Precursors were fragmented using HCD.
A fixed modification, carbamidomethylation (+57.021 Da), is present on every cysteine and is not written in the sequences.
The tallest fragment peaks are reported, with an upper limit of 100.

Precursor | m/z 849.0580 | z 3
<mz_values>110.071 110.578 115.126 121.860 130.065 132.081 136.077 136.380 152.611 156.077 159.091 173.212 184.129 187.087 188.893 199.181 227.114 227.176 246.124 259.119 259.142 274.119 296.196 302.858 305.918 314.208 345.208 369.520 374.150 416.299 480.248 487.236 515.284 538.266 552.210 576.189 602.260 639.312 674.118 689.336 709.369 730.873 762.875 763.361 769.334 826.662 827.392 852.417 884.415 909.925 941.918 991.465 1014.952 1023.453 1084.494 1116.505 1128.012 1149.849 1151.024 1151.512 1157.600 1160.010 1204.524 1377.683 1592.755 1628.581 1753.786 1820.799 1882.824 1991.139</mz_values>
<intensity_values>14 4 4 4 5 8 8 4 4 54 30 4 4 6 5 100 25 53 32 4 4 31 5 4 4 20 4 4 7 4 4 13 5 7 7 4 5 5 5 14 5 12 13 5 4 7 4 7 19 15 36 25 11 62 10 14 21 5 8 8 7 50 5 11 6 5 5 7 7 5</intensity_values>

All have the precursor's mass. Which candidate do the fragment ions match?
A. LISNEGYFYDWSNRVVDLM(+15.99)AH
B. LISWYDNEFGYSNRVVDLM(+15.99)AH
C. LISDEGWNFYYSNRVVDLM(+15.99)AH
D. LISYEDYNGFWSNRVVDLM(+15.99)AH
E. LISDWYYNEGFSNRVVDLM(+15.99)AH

Answer: B
Matched b and y fragment ions: 9 for A, 17 for B, 9 for C, 10 for D and 10 for E.

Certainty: highly likely
Assignments: 156.077 (y1), 227.114 (y2), 374.150 (y3), 487.236 (y4), 602.260 (y5), 1377.683 (y12), 689.336 (y12²⁺), 762.875 (y13²⁺), 827.392 (y14²⁺), 884.415 (y15²⁺), 1882.824 (y16), 941.918 (y16²⁺), 1023.453 (y17²⁺), 1116.505 (y18²⁺), 1160.010 (y19²⁺), 227.176 (b2), 314.208 (b3), 538.266 (y5-CH4SO), 730.873 (y13-CH4SO²⁺), 852.417 (y15-CH4SO²⁺), 909.925 (y16-CH4SO²⁺), 1014.952 (y17-NH3²⁺), 1084.494 (y18-CH4SO²⁺), 1128.012 (y19-CH4SO²⁺), 296.196 (b3-H2O), 1151.512 (b9-NH3), 1151.024 (b19-H2O²⁺), 199.181 (a2), 246.124 (internal SW-CO), 274.119 (internal SW), 552.210 (internal SWYD), 110.071 (immonium H), 136.077 (immonium Y), 159.091 (immonium W)